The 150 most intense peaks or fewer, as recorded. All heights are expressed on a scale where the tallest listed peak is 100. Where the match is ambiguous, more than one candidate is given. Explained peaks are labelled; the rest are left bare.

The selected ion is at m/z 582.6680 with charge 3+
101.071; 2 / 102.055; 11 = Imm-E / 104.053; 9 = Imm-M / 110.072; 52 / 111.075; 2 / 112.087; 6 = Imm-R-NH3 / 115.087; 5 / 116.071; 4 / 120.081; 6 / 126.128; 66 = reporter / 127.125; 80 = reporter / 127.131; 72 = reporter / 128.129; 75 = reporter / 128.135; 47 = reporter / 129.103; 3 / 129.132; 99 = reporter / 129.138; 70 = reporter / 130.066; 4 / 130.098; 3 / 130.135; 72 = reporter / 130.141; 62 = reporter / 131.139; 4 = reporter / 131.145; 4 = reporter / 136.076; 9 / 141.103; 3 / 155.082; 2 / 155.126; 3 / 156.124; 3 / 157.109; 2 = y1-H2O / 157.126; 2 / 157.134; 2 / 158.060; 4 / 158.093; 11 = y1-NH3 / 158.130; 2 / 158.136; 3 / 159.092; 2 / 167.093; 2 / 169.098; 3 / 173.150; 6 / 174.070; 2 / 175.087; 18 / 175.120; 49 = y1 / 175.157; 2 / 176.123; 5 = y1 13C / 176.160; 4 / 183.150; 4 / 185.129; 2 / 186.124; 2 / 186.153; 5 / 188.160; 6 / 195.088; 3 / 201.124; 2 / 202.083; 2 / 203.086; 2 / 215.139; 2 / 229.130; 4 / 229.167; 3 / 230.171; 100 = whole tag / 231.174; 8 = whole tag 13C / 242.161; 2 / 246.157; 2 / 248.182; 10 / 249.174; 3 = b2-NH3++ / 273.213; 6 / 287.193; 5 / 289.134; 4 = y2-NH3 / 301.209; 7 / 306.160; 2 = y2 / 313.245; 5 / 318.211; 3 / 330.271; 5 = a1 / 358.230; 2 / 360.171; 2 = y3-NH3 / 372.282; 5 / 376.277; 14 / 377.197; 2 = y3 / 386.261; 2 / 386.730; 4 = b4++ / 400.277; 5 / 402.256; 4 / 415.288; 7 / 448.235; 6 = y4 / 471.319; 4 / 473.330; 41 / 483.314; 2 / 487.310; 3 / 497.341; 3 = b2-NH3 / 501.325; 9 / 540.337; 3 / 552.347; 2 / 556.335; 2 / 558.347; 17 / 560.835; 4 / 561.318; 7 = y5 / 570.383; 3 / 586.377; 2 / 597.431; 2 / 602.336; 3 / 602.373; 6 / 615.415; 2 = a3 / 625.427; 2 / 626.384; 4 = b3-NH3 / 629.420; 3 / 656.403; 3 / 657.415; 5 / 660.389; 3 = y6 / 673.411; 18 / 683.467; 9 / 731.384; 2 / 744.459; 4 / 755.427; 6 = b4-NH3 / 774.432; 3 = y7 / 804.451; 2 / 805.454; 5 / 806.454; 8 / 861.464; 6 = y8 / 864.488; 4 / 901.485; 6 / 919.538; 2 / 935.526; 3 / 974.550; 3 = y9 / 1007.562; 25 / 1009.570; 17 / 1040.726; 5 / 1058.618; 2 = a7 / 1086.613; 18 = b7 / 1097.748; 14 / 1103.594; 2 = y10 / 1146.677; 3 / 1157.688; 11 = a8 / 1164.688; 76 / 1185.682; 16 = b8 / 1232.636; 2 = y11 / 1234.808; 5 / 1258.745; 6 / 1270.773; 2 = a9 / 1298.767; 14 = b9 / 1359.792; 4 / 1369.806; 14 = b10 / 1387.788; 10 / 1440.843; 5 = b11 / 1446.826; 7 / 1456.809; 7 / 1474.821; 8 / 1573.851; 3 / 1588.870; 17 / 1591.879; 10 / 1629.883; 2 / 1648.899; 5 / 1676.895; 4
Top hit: [+229.1629]-KREELSNVLAAMR, medium / K[+229.1629]REELSNVLAAMR, very low
Protein match: Large ribosomal subunit protein eL36 (RPL36, Q9Y3U8) | Taxon: Homo sapiens | Precursor neutral mass: 1744.982 Da

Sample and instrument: Sample species: Homo sapiens. The sample: strain: iPSC line with NKX2-1 GFP and SFTPC tdTomato reporters; material: iPSC-derived alveolar epithelial type 2 cells; genotype: doxycycline-inducible KRAS G12D in AAVS1; extract: whole proteome; tmt mix: doxycycline vs vehicle. For digestion, trypsin was used. The data come from Q Exactive HF-X. The software merged each recognised isotope cluster into one peak at charge 1.